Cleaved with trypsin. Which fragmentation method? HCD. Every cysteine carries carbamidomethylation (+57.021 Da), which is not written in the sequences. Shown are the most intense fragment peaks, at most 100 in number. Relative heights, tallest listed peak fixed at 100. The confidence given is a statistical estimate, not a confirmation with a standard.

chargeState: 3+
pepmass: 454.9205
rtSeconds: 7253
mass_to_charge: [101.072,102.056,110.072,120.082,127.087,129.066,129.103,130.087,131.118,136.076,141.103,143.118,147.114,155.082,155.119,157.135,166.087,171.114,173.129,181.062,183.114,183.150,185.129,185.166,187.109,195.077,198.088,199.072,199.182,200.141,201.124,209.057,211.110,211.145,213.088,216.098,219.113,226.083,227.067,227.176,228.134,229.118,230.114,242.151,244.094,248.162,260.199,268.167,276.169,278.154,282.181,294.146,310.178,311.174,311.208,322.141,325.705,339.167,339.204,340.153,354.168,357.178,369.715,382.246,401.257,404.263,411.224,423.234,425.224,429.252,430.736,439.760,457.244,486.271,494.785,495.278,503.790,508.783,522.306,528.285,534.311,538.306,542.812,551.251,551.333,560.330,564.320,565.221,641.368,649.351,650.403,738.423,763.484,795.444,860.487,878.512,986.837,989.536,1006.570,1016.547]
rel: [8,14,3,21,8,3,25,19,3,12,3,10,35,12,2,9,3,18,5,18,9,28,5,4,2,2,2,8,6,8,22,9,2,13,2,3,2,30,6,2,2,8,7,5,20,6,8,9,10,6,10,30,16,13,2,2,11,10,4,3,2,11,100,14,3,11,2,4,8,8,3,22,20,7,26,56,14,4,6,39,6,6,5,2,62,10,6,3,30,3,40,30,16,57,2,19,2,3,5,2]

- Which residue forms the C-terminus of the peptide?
  K = lysine.

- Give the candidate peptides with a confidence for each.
  ENIQDLVFRTK
Probability: 99%

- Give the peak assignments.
  147.11: y1
248.16: y2
404.26: y3
551.33: y4
276.17: y4++
650.40: y5
325.71: y5++
763.48: y6
382.25: y6++
878.51: y7
439.76: y7++
1006.57: y8
503.79: y8++
560.33: y9++
244.09: b2
357.18: b3
129.10: y1-H2O
130.09: y1-NH3
534.31: y4-NH3
989.54: y8-NH3
494.79: y8-H2O++
495.28: y8-NH3++
226.08: b2-H2O
227.07: b2-NH3
339.17: b3-H2O
340.15: b3-NH3
102.06: a1
216.10: a2
200.14: NI-CO internal
201.12: DL-CO internal
228.13: NI internal
229.12: DL internal
242.15: IQ internal
101.07: immonium Q
120.08: immonium F

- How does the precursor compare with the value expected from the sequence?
  Expected m/z 454.9174; deviation +6.9 ppm.

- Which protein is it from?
  Mediator of RNA polymerase II transcription subunit 14 (MED14, O60244), residues 593 to 603.

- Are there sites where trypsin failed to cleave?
  Uncut after R9; total 1.